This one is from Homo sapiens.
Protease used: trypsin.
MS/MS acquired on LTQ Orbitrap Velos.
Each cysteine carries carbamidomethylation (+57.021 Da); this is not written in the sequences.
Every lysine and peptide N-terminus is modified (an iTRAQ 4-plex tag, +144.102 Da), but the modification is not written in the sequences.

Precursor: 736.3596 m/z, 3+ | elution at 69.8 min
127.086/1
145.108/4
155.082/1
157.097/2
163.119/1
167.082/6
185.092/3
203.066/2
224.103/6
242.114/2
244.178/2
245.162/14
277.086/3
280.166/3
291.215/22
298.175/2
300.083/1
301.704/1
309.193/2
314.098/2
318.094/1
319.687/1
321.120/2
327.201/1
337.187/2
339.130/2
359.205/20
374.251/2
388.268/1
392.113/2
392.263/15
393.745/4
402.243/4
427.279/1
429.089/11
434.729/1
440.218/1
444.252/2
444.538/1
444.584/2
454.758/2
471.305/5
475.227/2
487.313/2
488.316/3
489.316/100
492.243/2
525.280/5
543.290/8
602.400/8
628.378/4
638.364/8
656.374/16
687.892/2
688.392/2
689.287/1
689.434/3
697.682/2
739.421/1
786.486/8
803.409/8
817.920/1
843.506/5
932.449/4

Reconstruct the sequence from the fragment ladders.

The precursor is at m/z 736.3596, its charge is 3+, and its neutral mass is 2206.057 Da.

y series, read from the C-terminus, beginning at water plus a proton (19.018):
y1 291.215: +272.197 = K(+144.10)
y2 392.263: +101.048 = T
y3 489.316: +97.053 = P
y4 602.400: +113.084 = L/I
y5 689.434: +87.034 = S
y6 786.486: +97.052 = P
y7 843.506: +57.020 = G
Subtracting the last y ion from MH+: 1363.56 = unidentified residues

b fragments, read from the N-terminus, starting with one proton (1.007):
b1 244.178: +243.171 = V with the terminal +144.10
b2 359.205: +115.027 = D
b4 543.290: +184.085 = possibly P + S
b5 656.374: +113.084 = L/I
b6 803.409: +147.035 = M(+15.99)
b7 932.449: +129.040 = E

The complement of y 843.506 lies 432.12 from b 932.449: unidentified residues

Combined: VD[184.085 Da]LM[Oxidation]E[432.12 Da]GPSLPTK. These steps give only the mass of each gap. Mass does not tell L from I, so L stands for either.

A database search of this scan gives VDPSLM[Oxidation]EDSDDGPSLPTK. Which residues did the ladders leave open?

184.085: PS, 184.085 by calculation
432.12: DSDD, 432.113 by calculation
Calculated mass 2206.055 Da; observed 2206.057 Da.

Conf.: very high, 99%
Peaks accounted for: 489.316 is y3+, 291.215 is y1+, 359.205 is b2+, 656.374 is b5+, 392.263 is y2+, 245.162 is y3++, 803.409 is b6+, 543.290 is b4+, 602.400 is y4+, 786.486 is y6+, 638.364 is b5-H2O+, 167.082 is int PS-H2O, 224.103 is int GPS-H2O, 471.305 is y3-H2O+, 843.506 is y7+, 525.280 is b4-H2O+, 393.745 is y6++, 145.108 is cleaved tag, 628.378 is a5+, 932.449 is b7+, 689.434 is y5+, 277.086 is int M[Oxidation]E, 280.166 is int PSL-H2O, 185.092 is int PS, 203.066 is int DS, 392.113 is int M[Oxidation]ED, 157.097 is int PS-CO, 242.114 is int GPS, 298.175 is int PSL, 374.251 is y2-H2O+, 244.178 is b1+, 155.082 is int GP, 301.704 is y4++, 739.421 is b6-CH4SO+, 689.287 is int PSLM[Oxidation]ED, 127.086 is int GP-CO, 318.094 is int DSD, 300.083 is int DSD-H2O